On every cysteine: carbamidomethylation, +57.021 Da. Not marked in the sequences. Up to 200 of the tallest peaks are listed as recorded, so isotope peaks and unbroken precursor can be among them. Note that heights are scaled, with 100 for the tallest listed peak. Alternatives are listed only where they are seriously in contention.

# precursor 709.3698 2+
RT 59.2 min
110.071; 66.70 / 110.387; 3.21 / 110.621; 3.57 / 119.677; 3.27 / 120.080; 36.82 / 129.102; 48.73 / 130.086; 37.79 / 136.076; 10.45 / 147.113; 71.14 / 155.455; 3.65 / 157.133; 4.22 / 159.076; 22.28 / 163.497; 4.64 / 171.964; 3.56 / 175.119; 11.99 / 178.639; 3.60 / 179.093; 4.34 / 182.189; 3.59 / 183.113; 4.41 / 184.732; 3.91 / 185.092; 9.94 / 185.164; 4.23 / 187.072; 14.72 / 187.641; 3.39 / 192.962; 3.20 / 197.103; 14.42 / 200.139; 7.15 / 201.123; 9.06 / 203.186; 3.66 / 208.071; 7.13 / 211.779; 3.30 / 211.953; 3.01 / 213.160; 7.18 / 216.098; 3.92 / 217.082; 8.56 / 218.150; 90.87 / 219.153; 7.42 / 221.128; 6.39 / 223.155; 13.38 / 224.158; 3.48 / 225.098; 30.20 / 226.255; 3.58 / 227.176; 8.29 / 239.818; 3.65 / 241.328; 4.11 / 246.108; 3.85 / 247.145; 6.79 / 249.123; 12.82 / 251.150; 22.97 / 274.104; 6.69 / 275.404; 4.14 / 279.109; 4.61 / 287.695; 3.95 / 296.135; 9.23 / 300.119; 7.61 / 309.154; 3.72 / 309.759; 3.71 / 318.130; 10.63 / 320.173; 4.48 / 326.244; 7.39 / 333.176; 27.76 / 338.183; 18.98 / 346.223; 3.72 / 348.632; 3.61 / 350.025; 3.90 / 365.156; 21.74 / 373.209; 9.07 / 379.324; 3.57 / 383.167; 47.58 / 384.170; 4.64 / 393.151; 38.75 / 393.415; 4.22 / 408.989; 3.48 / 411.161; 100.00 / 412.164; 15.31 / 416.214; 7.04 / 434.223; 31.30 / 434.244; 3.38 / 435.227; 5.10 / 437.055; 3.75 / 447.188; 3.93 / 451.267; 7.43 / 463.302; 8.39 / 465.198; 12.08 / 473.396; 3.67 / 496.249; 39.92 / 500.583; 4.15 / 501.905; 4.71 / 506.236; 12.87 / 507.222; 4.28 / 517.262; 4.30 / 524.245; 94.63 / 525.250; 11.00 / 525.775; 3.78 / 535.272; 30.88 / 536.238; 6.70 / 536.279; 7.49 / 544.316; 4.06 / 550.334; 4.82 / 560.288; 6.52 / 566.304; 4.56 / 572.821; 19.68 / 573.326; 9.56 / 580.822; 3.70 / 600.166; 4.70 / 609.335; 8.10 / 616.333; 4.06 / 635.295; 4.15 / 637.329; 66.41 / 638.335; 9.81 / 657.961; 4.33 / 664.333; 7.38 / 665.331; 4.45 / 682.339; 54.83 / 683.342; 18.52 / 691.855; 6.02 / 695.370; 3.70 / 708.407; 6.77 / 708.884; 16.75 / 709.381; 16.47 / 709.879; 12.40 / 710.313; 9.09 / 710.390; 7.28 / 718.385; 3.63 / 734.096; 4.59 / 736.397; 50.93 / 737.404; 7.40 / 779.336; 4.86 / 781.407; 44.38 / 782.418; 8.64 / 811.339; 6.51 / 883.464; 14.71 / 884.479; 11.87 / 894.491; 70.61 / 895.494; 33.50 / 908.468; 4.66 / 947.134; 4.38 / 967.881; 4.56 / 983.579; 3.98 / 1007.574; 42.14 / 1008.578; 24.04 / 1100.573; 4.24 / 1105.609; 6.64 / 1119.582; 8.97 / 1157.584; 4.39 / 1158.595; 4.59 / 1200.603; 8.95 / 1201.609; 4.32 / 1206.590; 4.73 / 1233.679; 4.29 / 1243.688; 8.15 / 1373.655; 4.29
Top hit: DASHLLVFTTDAK (prob. 99%)
Formula: C63H100N16O21 | Calculated mass: 1416.7249 Da | Precursor error: +0.1 ppm | Cleavages seen: 11 of 12 | From protein: Integrin beta-3 (ITGB3, P05106) | Organism: Homo sapiens
Labelled peaks: 110.071 -> H immonium, 120.080 -> F immonium, 129.102 -> y(1)-H2O, 130.086 -> y(1)-NH3, 147.113 -> y(1), 159.076 -> a(2), 185.164 -> int LV-CO, 187.072 -> b(2), 197.103 -> int SH-CO, 200.139 -> y(2)-H2O, 201.123 -> y(2)-NH3, 213.160 -> int LV, 217.082 -> int TD, 218.150 -> y(2), 219.153 -> y(2)+i, 221.128 -> int FT-CO, 223.155 -> int HL-CO, 224.158 -> int HL-CO+i, 225.098 -> int SH, 227.176 -> int LL, 246.108 -> a(3), 247.145 -> int VF, 249.123 -> int FT, 251.150 -> int HL, 274.104 -> b(3), 296.135 -> int ASH, 300.119 -> int TTD-H2O, 318.130 -> int TTD, 320.173 -> int SHL-H2O, 326.244 -> int LLV, 333.176 -> y(3), 338.183 -> int SHL, 383.167 -> a(4), 384.170 -> a(4)+i, 393.151 -> b(4)-H2O, 411.161 -> b(4), 412.164 -> b(4)+i, 416.214 -> y(4)-H2O, 434.223 -> y(4), 435.227 -> y(4)+i, 451.267 -> int SHLL, 463.302 -> int HLLV, 465.198 -> int FTTD, 496.249 -> a(5), 506.236 -> b(5)-H2O, 517.262 -> y(5)-H2O, 524.245 -> b(5), 525.250 -> b(5)+i, 535.272 -> y(5), 536.279 -> y(5)+i, 572.821 -> y(10)(2+), 573.326 -> y(10)(2+)+i, 609.335 -> a(6), 616.333 -> y(11)(2+), 637.329 -> b(6), 638.335 -> b(6)+i, 664.333 -> y(6)-H2O, 665.331 -> y(6)-H2O+i, 682.339 -> y(6), 683.342 -> y(6)+i, 708.407 -> a(7), 718.385 -> b(7)-H2O, 736.397 -> b(7), 737.404 -> b(7)+i, 781.407 -> y(7), 883.464 -> b(8), 894.491 -> y(8), 895.494 -> y(8)+i, 1007.574 -> y(9), 1008.578 -> y(9)+i

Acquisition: Derived from Homo sapiens. The sample: clinical group: histologically normal; time: adult; material: platelets; extract: SDS-PAGE gel protein fractionation; method: gel fractionation, LTQ Orbitrap Elite; fraction: 09. Fragmentation used: HCD.